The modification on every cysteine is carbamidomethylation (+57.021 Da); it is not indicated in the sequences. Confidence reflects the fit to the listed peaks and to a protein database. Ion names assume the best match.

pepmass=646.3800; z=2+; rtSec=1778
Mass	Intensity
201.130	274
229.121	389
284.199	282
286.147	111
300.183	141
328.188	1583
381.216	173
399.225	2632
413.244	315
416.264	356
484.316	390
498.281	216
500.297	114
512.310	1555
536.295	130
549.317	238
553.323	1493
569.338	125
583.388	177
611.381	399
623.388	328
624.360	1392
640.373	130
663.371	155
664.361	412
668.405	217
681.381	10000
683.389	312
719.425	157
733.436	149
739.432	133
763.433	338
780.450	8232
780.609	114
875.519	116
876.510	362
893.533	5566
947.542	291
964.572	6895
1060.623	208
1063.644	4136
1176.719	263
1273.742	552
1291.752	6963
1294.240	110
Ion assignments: 416.264 is y4+; 553.323 is y5+; 624.360 is y6+; 681.381 is y7+; 780.450 is y8+; 893.533 is y9+; 964.572 is y10+; 1063.644 is y11+; 1176.719 is y12+; 229.121 is b2+; 328.188 is b3+; 399.225 is b4+; 512.310 is b5+; 611.381 is b6+; 668.405 is b7+; 739.432 is b8+; 876.510 is b9+; 947.542 is b10+; 1060.623 is b11+; 536.295 is y5-NH3+; 664.361 is y7-NH3+; 763.433 is y8-NH3+; 381.216 is b4-H2O+; 484.316 is a5+; 583.388 is a6+; 1291.752 is precursor+; 284.199 is internal IVA
Peptide call: DIVALVGAHAIGR
Confidence: very strong
PTMs: none; Chemical formula: C57H98N18O16; Explained intensity: 94%; Bond coverage: 11 of 12; Order taken from the database: G12-R13

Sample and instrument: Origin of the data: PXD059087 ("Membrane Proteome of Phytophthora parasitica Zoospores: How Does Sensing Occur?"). Sample origin: Phytophthora nicotianae. Sample conditions: material: zoospore flagella membrane fraction; time: zoospore stage; medium: V8 liquid medium, then 2% water agar for 7 days, zoospores released in water; extract: membrane-enriched (Mem-PER), SDS-PAGE gel band in-gel tryptic digest. Enzyme used for proteolysis: trypsin. Run on timsTOF Pro.